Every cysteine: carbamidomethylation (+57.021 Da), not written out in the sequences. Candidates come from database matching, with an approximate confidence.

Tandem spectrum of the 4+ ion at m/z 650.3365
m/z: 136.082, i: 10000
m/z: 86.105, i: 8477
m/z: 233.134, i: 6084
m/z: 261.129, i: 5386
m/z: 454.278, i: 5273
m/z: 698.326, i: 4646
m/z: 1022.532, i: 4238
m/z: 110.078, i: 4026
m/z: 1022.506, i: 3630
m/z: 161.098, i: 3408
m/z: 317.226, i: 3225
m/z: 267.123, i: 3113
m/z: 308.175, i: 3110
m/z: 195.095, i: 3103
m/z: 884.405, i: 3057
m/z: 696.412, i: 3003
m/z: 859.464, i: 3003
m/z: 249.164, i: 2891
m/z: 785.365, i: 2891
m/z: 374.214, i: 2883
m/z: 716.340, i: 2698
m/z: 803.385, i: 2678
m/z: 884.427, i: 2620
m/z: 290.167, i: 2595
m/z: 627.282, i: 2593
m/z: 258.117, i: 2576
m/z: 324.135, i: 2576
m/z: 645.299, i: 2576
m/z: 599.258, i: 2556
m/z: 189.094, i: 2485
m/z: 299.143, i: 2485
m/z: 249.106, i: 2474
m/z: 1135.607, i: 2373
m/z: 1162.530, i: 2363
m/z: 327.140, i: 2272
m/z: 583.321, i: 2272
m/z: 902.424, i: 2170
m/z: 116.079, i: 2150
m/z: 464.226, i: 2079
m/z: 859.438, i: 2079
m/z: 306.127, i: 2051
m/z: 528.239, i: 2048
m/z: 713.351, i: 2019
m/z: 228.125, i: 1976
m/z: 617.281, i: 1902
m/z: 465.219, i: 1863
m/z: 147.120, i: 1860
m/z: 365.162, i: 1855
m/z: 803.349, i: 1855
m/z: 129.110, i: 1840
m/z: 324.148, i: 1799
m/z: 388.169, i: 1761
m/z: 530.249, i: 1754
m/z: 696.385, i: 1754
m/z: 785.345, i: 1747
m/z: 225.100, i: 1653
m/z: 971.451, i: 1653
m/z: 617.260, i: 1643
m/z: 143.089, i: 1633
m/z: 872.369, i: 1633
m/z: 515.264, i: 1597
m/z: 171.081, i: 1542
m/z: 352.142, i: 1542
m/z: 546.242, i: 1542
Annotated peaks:
y(4): 454.278
y(5): 583.321
y(6): 696.412
y(7): 859.464
y(8): 1022.532
y(9): 1135.607
Best hit: TSSVAYSHASVPYLLYYLEHGLK, 90%
Molecular formula: C122H180N28O35
Mass error: +0.1 ppm
Share of listed intensity explained: 11%
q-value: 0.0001
Measured neutral mass: 2597.317 Da
Stretches of unproven order: T1-L14, H20-K23

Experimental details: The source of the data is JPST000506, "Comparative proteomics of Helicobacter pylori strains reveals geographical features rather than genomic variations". Conditions of this sample: organism: Helicobacter pylori. Protease for the digest: trypsin.